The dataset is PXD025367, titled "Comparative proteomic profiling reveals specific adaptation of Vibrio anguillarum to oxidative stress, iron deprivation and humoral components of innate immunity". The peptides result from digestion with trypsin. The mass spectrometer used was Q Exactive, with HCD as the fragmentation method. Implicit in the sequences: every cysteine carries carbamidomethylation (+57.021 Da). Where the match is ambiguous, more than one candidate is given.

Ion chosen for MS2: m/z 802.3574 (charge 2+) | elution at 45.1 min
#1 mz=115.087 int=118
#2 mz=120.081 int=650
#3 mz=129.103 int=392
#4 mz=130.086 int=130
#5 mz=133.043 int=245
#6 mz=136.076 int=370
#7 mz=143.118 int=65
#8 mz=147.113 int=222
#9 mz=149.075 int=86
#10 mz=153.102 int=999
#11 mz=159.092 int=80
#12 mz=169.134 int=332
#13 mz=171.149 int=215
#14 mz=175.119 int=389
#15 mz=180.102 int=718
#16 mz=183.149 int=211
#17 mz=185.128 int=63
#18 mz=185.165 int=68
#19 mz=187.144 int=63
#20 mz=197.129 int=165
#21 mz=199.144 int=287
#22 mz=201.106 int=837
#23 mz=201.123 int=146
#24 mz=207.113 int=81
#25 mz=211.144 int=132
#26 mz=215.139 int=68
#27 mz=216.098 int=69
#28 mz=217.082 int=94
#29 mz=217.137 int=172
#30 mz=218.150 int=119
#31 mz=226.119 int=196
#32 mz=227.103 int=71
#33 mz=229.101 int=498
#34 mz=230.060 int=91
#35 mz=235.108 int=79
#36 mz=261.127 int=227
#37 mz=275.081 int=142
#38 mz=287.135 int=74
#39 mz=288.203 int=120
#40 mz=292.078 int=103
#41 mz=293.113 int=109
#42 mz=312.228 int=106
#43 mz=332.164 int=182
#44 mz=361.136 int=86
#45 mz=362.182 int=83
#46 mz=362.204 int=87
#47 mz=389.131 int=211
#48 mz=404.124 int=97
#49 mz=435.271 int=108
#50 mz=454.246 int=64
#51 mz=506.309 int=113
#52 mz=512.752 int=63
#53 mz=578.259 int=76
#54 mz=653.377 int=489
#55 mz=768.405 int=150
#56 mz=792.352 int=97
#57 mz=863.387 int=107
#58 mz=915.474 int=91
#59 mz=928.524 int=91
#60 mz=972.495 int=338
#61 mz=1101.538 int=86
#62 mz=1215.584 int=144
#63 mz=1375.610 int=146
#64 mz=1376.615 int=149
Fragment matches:
* 175.119 = y1+ +R
* 288.203 = y2+ +L
* 435.271 = y3+ +F
* 506.309 = y4+ +A
* 653.377 = y5+ +F
* 768.405 = y6+ +D
* 915.474 = y7+ +F
* 972.495 = y8+ +G
* 1101.538 = y9+ +E
* 1215.584 = y10+ +N
* 1375.610 = y11+ +C
* 229.101 = b2+ +PM
* 389.131 = b3+ +C
* 201.106 = a2+
* 361.136 = a3+
* 404.124 = int CNE
* 120.081 = imm. F
* 133.043 = imm. C(cam)
* 1376.615 = y11+ 13C
Best match: PMCNEGFDFAFLR [99%]
PTMs: only the fixed ones; Elemental formula: C72H102N18O20S2; Precursor mass error: +2.7 ppm; Share of listed intensity explained: 40%; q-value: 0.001; Residues whose order the peaks leave open: P1-M2